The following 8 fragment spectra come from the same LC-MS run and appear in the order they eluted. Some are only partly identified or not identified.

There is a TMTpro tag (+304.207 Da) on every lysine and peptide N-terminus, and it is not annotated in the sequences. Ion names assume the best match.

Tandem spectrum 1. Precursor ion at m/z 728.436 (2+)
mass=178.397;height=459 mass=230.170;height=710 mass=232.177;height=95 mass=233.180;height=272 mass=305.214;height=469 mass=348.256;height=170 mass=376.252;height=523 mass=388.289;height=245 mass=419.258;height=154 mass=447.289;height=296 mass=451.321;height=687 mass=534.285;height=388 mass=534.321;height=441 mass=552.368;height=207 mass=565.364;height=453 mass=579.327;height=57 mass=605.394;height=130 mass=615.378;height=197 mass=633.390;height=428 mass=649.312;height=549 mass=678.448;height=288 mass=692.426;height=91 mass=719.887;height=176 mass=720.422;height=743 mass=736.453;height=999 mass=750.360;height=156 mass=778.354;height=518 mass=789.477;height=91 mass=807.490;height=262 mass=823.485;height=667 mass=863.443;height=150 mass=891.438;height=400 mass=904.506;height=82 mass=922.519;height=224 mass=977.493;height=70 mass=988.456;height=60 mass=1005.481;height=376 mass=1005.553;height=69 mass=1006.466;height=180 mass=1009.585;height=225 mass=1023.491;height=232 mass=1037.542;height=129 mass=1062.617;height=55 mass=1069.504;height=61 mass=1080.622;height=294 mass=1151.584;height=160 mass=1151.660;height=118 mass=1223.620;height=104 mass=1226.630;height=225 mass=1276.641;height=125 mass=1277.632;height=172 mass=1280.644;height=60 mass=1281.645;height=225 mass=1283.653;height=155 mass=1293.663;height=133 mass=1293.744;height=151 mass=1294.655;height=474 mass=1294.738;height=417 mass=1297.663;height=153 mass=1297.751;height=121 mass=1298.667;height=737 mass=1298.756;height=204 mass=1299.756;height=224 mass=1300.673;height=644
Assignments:
- y1 +K, 451.321
- y2 +T, 552.368
- y4 +PS, 736.453
- y5 +S, 823.485
- y7 +SV, 1009.585
- y8 +A, 1080.622
- b1 +A, 376.252
- b2 +A, 447.289
- b3 +S, 534.321
- b4 +V, 633.390
- b5 +S, 720.422
- b7 +PS, 904.506
- b8 +T, 1005.553
- y8-18, 1062.617
- b4-18, 615.378
- a1, 348.256
- a4, 605.394
- a5, 692.426
- cleaved tag, 305.214
Peptide candidates:
#1 AASVSPSTK (confidence 99%)

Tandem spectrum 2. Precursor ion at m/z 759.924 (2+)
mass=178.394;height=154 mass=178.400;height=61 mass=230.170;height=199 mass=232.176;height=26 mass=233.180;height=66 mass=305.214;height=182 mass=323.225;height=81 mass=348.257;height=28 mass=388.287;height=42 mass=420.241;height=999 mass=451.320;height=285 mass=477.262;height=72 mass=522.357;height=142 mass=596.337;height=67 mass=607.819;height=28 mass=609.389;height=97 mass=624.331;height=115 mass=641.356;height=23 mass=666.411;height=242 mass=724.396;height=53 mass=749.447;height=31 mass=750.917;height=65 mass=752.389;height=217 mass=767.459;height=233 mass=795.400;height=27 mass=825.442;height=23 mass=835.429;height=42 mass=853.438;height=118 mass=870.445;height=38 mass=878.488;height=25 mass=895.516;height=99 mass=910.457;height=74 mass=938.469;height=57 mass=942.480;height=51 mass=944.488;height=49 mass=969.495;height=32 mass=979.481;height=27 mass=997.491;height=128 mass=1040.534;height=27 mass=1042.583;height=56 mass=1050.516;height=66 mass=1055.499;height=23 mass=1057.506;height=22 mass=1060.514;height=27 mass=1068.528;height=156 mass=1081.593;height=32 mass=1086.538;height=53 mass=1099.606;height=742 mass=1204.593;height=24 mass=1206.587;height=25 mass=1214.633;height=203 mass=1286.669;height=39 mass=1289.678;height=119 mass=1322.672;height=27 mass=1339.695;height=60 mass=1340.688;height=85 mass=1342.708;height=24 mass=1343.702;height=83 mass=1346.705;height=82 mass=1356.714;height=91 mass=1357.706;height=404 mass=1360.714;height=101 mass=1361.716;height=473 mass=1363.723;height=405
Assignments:
- y1 +K, 451.320
- y2 +A, 522.357
- y3 +S, 609.389
- y4 +G, 666.411
- y5 +T, 767.459
- y6 +Q, 895.516
- y7 +F, 1042.583
- y8 +G, 1099.606
- b1 +N(deam), 420.241
- b2 +G, 477.262
- b3 +F, 624.331
- b4 +Q, 752.389
- b5 +T, 853.438
- b6 +G, 910.457
- b7 +S, 997.491
- b8 +A, 1068.528
- y5-18, 749.447
- y6-17, 878.488
- y8-18, 1081.593
- b5-18, 835.429
- b7-18, 979.481
- b8-18, 1050.516
- a3, 596.337
- a4, 724.396
- a5, 825.442
- a7, 969.495
- a8, 1040.534
- precursor-18^2, 750.917
- cleaved tag, 305.214
Peptide candidates:
#1 N(deam)GFQTGSAK (confidence 99%)

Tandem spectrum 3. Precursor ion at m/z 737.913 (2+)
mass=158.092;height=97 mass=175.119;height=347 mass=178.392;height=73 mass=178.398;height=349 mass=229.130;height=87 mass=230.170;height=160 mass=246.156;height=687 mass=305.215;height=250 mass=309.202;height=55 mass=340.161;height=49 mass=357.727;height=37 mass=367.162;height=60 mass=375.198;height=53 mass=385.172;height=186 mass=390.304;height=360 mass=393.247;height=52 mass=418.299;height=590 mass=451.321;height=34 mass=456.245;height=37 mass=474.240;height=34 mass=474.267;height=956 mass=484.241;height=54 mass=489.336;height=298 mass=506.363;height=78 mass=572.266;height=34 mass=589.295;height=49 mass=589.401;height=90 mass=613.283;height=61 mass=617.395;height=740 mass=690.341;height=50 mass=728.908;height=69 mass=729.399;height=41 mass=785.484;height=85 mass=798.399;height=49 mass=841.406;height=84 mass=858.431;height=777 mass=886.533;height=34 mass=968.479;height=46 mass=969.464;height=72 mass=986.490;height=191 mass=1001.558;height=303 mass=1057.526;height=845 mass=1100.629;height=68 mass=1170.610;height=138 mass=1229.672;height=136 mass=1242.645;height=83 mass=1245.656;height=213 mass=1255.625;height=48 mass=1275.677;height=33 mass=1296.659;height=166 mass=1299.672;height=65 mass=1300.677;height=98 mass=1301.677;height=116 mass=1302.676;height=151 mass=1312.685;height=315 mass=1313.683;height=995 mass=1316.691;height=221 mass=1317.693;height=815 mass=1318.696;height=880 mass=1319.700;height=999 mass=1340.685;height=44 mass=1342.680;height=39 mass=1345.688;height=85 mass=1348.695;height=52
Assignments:
- y1 +R, 175.119
- y2 +A, 246.156
- y3 +E, 375.198
- y4 +V, 474.267
- y5 +D, 589.295
- y6 +T, 690.341
- y8 +PA, 858.431
- y9 +Q, 986.490
- y10 +A, 1057.526
- b1 +I, 418.299
- b2 +A, 489.336
- b3 +Q, 617.395
- b5 +PA, 785.484
- b6 +T, 886.533
- b7 +D, 1001.558
- b8 +V, 1100.629
- b9 +E, 1229.672
- y1-17, 158.092
- y2-17, 229.130
- y5-17, 572.266
- y8-17, 841.406
- y9-18, 968.479
- y9-17, 969.464
- a1, 390.304
- a3, 589.401
- precursor-18^2, 728.908
- precursor-17^2, 729.399
- PATD internal, 385.172
- PATDV internal, 484.241
- PATDVE internal, 613.283
- cleaved tag, 305.215
Peptide candidates:
#1 IAQPATDVEAR (confidence 99%)

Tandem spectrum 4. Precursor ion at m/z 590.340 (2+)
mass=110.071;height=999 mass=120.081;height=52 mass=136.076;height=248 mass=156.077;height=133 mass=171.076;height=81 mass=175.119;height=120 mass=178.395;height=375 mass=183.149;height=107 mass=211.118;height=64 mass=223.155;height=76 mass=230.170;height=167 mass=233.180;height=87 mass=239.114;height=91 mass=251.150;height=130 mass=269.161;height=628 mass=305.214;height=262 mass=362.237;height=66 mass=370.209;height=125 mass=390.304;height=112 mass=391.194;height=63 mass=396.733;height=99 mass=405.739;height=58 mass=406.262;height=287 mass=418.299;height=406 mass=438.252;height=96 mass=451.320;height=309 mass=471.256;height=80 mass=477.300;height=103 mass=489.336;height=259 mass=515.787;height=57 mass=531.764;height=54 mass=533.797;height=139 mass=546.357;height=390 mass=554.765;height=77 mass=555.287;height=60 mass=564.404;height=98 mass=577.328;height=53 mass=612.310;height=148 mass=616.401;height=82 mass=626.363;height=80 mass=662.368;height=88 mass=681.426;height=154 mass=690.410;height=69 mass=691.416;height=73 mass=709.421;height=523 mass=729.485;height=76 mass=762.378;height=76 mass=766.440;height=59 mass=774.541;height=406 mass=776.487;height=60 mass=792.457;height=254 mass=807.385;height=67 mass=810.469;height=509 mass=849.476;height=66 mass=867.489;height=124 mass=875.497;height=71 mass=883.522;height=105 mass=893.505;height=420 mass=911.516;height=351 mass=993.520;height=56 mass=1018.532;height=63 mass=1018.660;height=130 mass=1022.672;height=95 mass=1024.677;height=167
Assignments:
- y2 +HL, 269.161
- y3 +T, 370.209
- y4 +T, 471.256
- y7 +AGY, 762.378
- b1 +I, 418.299
- b2 +A, 489.336
- b3 +G, 546.357
- b4 +Y, 709.421
- b5 +T, 810.469
- b6 +T, 911.516
- y2-18, 251.150
- b4-18, 691.416
- b5-18, 792.457
- b6-18, 893.505
- b7-18^2, 515.787
- a1, 390.304
- a4, 681.426
- a6, 883.522
- TH-28 internal, 211.118
- TH internal, 239.114
- imm(H), 110.071
- imm(Y), 136.076
- cleaved tag, 305.214
Peptide candidates:
#1 IAGYTTHL (confidence 99%)

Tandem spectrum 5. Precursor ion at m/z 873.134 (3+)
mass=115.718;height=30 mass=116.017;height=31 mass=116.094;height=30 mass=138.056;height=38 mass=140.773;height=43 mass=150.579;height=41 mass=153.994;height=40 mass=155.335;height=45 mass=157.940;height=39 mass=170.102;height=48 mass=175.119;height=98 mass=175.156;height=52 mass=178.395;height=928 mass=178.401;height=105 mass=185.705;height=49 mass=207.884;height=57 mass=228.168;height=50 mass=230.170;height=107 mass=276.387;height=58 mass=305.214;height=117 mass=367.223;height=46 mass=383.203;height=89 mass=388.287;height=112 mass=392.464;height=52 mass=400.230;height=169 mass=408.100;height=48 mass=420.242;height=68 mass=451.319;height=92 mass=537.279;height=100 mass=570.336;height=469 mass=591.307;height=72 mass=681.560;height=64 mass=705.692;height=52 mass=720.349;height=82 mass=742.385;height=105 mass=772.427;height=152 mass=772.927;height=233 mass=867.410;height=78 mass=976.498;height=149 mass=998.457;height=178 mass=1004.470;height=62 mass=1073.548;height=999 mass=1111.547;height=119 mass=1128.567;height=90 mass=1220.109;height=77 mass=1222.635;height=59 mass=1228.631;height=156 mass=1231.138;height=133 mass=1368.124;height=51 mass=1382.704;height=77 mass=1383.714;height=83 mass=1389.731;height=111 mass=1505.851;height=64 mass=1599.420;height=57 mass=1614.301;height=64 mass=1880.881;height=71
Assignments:
- y1 +R, 175.119
- y3 +PQ, 400.230
- y5 +GL, 570.336
- y7 +GD, 742.385
- y9 +PH, 976.498
- y10 +P, 1073.548
- y10^2, 537.279
- y11 +K, 1505.851
- b1 +D, 420.242
- b3 +GN, 591.307
- b4 +E, 720.349
- b5 +F, 867.410
- b6 +M, 998.457
- b7 +L, 1111.547
- b8^2 +K, 772.427
- y3-17, 383.203
- cleaved tag, 305.214
- b8^2 13C, 772.927
Peptide candidates:
#1 DGNEFMLKPPHGDGLPQR picked at isotope +1 (confidence 99%)

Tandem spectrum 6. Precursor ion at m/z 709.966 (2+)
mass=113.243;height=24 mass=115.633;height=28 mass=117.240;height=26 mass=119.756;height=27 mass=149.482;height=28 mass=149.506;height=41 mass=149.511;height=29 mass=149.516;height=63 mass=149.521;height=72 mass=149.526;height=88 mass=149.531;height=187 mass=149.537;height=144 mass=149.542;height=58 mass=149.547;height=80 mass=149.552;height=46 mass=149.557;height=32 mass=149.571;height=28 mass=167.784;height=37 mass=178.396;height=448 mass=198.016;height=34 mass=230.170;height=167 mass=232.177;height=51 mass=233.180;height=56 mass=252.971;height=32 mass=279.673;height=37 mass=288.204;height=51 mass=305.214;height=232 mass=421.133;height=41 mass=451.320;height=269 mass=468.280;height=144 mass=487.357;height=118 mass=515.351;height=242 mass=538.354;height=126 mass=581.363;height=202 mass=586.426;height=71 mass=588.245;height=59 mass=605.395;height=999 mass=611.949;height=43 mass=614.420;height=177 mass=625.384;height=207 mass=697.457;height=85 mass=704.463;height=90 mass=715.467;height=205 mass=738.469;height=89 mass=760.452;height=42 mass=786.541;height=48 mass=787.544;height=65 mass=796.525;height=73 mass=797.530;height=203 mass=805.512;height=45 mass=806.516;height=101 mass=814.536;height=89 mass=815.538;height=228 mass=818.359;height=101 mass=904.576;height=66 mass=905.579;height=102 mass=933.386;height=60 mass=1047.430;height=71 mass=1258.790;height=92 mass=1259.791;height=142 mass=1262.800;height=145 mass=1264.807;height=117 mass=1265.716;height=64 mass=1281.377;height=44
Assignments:
- y1 +K, 451.320
- y3 +PG, 605.395
- y4 +V, 704.463
- y5 +T, 805.512
- y6 +V, 904.576
- b2 +PI, 515.351
- b3 +V, 614.420
- b4 +T, 715.467
- b5 +V, 814.536
- b4-18, 697.457
- b5-18, 796.525
- a2, 487.357
- a3, 586.426
- a5, 786.541
- cleaved tag, 305.214
Peptide candidates:
#1 PIVTVPGK (confidence 98%)

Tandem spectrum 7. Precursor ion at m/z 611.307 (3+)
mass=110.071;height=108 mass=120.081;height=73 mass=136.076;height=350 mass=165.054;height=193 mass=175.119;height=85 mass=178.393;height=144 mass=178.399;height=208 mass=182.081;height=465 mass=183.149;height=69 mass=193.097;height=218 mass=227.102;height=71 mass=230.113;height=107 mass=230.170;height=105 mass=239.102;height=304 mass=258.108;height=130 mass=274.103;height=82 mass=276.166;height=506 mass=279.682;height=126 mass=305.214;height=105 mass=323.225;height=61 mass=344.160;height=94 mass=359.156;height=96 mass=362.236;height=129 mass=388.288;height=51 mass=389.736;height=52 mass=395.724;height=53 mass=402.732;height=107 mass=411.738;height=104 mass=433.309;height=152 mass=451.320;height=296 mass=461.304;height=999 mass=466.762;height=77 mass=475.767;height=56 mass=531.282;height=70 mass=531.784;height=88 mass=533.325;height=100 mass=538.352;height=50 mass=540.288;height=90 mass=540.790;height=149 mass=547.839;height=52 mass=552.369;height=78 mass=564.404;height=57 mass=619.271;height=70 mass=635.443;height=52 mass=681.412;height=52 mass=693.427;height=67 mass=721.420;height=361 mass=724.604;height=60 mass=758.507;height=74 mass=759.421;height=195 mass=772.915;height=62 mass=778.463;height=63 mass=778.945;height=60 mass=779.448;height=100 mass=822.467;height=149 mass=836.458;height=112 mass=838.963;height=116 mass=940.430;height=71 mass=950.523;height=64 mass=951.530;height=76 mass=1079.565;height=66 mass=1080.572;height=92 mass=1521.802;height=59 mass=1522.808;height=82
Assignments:
- y1 +Y, 182.081
- y2 +G, 239.102
- b1 +G, 362.236
- b2 +V, 461.304
- b4 +PY, 721.420
- b5 +T, 822.467
- b6 +Q, 950.523
- b7 +E, 1079.565
- a2, 433.309
- a4, 693.427
- DAA internal, 258.108
- SDA internal, 274.103
- TQE internal, 359.156
- PYTQE internal, 619.271
- imm(Y), 136.076
- cleaved tag, 305.214
- b6 13C, 951.530
Peptide candidates:
#1 GVPYTQEVSDAAAGY (confidence 99%)

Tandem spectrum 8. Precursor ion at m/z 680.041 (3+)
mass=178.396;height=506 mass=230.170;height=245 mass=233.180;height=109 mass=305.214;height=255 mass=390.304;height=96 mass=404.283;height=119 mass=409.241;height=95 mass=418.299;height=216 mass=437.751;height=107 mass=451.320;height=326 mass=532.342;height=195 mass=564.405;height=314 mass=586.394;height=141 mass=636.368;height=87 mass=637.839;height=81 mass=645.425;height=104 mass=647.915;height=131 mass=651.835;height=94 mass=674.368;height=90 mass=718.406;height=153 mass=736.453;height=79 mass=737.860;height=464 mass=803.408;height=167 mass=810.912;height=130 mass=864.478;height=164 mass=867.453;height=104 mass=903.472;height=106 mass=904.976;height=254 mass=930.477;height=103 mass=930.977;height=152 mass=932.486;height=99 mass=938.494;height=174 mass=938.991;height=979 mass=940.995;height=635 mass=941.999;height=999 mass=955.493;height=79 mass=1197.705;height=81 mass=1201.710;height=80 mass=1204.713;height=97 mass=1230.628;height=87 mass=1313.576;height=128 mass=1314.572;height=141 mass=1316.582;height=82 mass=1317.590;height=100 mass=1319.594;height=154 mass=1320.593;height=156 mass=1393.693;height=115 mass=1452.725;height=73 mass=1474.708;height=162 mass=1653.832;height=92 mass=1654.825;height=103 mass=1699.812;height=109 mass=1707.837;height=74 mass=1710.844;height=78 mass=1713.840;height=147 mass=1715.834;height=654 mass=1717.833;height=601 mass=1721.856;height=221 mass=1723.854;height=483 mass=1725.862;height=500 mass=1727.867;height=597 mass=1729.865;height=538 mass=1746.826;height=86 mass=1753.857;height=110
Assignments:
- y1 +K, 451.320
- y2 +L, 564.405
- y4 +GD, 736.453
- y8, 1230.628
- y9 +Y, 1393.693
- y11^2 +NI, 810.912
- b1 +L, 418.299
- b2 +N, 532.342
- b3 +I, 645.425
- b10, 1474.708
- a1, 390.304
- precursor-17^3, 674.368
- cleaved tag, 305.214
Peptide candidates:
#1 LNIYQQSEGDLK, carrying a sodium ion in place of a proton (+21.982 Da) at an undetermined site (confidence 40%)

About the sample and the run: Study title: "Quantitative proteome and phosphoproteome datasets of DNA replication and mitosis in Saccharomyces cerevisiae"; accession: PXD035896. Sample species: Saccharomyces cerevisiae. Sample details: strain: W303; material: cells; genotype: wild type; medium: YEPD (yeast extract, peptone, glucose); method: TMT isobaric labelling. Digestion enzyme: trypsin. MS/MS fragmentation: HCD.